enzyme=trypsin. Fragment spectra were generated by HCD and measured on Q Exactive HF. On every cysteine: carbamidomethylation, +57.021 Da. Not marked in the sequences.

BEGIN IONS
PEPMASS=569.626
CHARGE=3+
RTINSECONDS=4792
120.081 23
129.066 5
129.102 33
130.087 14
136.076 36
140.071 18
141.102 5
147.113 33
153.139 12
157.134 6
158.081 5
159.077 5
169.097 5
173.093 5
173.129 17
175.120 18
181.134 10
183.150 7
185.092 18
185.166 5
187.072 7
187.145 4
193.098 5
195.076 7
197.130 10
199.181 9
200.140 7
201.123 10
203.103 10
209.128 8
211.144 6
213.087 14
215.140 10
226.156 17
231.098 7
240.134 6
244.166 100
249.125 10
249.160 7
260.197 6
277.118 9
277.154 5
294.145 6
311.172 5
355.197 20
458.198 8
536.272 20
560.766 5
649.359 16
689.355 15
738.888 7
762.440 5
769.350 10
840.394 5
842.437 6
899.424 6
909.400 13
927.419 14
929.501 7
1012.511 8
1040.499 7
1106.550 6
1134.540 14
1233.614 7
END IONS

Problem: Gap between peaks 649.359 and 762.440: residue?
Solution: The observed gap, 113.081, agrees with the residue mass of leucine or isoleucine (L/I), 113.084.

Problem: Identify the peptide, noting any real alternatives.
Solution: ETVGERDASLLYEPK [0.99]

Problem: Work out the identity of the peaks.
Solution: y1-18 = 129.102; y1-17 = 130.087; Imm-Y = 136.076; y1 = 147.113; internal AS = 159.077; internal TV-28 = 173.129; internal GE = 187.072; internal TV = 201.123; a2 = 203.103; b2-18 = 213.087; y2-18 = 226.156; b2 = 231.098; y2 = 244.166; internal LY-28 = 249.160; internal LY = 277.154; y3-18 = 355.197; internal GERD = 458.198; y4 = 536.272; y5 = 649.359; y12^2 = 689.355; y13^2 = 738.888; y6 = 762.440; b7-18 = 769.350; b9-18 = 927.419; b10-18 = 1040.499

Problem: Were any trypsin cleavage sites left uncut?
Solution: Cleavage did not occur after R6; the total is 1.